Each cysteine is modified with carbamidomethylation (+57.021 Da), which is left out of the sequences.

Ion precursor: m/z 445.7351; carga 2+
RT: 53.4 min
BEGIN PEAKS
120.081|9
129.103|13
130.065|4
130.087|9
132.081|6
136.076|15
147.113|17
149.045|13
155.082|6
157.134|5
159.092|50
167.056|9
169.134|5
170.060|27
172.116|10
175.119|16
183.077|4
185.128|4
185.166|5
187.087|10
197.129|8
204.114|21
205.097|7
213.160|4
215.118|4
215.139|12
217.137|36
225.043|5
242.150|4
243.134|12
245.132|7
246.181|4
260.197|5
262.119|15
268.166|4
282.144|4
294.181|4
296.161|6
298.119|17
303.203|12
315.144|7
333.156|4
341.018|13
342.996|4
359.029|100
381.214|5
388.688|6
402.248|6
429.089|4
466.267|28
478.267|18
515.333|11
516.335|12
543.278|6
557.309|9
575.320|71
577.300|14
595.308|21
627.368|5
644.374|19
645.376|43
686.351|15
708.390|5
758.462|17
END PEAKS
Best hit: [-17.0265]-QALEYGVK (0.95)
Formula: C41H63N9O13; Monoisotopic mass: 889.4545 Da; Mass error: +1.2 ppm; Explained intensity: 19%; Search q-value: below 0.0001; Order not fixed by the main ion series: Q1-A2
Fragment annotation:
| m/z | ion |
|---|---|
| 129.103 | y(1)-H2O |
| 130.087 | y(1)-NH3 |
| 136.076 | imm. Y |
| 147.113 | y(1) |
| 155.082 | a(2) |
| 183.077 | b(2) |
| 246.181 | y(2) |
| 268.166 | a(3) |
| 296.161 | b(3) |
| 303.203 | y(3) |
| 381.214 | y(7)-H2O++ |
| 466.267 | y(4) |
| 577.300 | y(5)-H2O |
| 595.308 | y(5) |
| 708.390 | y(6) |

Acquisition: The specimen is from Moorella thermoacetica ATCC 39073. Experimental condition: strain: ATCC 39073. Protein cleavage by trypsin. How were the spectra acquired? On Orbitrap Fusion Lumos, using HCD.